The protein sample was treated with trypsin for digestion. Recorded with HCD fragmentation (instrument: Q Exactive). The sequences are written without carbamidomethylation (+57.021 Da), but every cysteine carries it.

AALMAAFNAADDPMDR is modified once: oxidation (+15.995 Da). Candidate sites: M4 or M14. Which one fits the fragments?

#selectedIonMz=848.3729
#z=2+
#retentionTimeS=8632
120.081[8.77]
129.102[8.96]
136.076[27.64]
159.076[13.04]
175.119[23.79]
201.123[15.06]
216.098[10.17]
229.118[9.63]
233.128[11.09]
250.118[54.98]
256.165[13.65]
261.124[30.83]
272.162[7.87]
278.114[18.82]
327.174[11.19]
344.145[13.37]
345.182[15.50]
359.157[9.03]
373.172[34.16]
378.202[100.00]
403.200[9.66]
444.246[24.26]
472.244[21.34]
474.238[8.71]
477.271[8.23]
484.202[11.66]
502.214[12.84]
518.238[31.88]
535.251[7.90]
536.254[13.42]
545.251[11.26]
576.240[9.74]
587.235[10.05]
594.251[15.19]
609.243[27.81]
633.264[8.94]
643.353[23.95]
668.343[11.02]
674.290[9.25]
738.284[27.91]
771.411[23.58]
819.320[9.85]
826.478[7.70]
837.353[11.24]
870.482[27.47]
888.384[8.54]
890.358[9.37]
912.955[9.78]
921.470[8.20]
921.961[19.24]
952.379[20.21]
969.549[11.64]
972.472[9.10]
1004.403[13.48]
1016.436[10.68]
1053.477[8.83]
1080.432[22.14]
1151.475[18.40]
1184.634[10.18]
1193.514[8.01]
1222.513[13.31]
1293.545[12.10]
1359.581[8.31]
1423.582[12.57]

Assigned site M4: AALM(ox)AAFNAADDPMDR. Placement on M4 fits y(4) at 518.238, y(9) at 1004.403 and y(10) at 1151.475; placement on M14 does not.

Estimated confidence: 99%
Explained peaks: {"y(4)": 518.238, "y(1)": 175.119, "y(10)": 1151.475, "b(3)": 256.165, "y(9)": 1004.403, "y(11)": 1222.513, "y(12)": 1293.545, "y(7)": 819.320, "y(10)++": 576.240, "b(4)": 403.200, "y(8)": 890.358, "y(5)": 633.264, "F immonium": 120.081, "b(5)": 474.238}